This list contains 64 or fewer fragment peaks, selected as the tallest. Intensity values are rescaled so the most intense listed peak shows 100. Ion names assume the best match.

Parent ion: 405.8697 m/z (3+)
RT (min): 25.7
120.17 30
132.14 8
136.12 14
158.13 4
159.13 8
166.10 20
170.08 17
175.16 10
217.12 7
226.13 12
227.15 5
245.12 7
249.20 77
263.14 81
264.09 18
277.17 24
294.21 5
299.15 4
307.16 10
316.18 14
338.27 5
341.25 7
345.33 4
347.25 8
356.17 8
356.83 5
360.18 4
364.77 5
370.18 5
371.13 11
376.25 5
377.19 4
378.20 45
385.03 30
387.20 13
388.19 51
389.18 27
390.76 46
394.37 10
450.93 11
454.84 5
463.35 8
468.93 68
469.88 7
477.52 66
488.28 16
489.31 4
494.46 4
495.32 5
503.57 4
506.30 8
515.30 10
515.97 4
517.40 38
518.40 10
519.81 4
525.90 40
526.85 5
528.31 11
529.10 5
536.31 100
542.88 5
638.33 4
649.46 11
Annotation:
  166.10 y1
  263.14 y2
  488.28 y4
  450.93 y7++
  515.30 y8++
  316.18 b2
  463.35 b3
  364.77 b5++
  477.52 b7++
  525.90 b8++
  245.12 y2-H2O
  120.17 imm F
  159.13 imm W
  489.31 y4 isotope
Best candidate: WEFKHPQPF
Reliability: high, 99%
Not ruled out: none in contention
Modified residues: none
Bond coverage: 6 of 8
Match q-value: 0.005
Order not fixed by the main ion series: K4-H5, P6-Q7

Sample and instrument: Biological source: Homo sapiens. Conditions of this sample: strain: HEK293T; material: cells; extract: anti-Flag affinity purification eluate, in-gel tryptic digest. Protein cleavage by trypsin. Fragment spectra were generated by CID and measured on Orbitrap Fusion Lumos. Fragment tolerance: 0.5 m/z.